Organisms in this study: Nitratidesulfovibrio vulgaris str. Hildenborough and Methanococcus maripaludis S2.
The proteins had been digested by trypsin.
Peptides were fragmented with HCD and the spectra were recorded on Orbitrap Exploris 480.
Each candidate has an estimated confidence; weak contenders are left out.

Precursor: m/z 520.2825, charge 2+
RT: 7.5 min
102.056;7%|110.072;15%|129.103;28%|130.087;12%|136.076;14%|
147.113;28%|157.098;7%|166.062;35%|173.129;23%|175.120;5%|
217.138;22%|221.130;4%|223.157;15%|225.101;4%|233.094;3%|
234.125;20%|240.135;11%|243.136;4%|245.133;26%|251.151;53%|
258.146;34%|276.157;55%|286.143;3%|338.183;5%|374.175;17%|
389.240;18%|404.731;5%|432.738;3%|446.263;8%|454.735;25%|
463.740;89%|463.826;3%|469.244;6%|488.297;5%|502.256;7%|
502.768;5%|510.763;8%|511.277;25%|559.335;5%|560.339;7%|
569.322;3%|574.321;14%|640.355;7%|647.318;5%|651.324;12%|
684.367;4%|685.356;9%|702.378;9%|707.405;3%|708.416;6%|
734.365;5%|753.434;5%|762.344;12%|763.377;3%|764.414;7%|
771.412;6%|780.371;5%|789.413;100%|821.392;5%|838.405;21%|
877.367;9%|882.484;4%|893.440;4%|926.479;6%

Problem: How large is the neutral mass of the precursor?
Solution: 1038.550 Da. Working: subtract the proton mass 1.00728 from the m/z, then multiply by 2.

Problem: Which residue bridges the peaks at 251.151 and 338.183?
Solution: Observed 87.032, residue mass 87.032, matched to serine (S).

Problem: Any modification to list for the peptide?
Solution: No modification to report.

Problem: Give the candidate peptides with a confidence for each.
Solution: IHSQGAGLEK (0.99)

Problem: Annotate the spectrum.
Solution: 147.113 [y(1)], 276.157 [y(2)], 389.240 [y(3)], 446.263 [y(4)], 574.321 [y(6)], 702.378 [y(7)], 789.413 [y(8)], 926.479 [y(9)], 463.740 [y(9)++], 251.151 [b(2)], 338.183 [b(3)], 651.324 [b(7)], 764.414 [b(8)], 129.103 [y(1)-H2O], 130.087 [y(1)-NH3], 258.146 [y(2)-H2O], 684.367 [y(7)-H2O], 685.356 [y(7)-NH3], 454.735 [y(9)-H2O++], 223.157 [a(2)], 511.277 [parent-H2O++], 225.101 [HS internal], 243.136 [LE internal], 102.056 [E immonium], 110.072 [H immonium]

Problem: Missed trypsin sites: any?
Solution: None were missed.

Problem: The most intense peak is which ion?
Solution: m/z 789.413 corresponds to y(8), i.e. the last 8 residues (SQGAGLEK), charge 1+.

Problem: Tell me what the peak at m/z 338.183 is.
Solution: It is b(3) at m/z 338.183: the first 3 residues (IHS), charge 1+.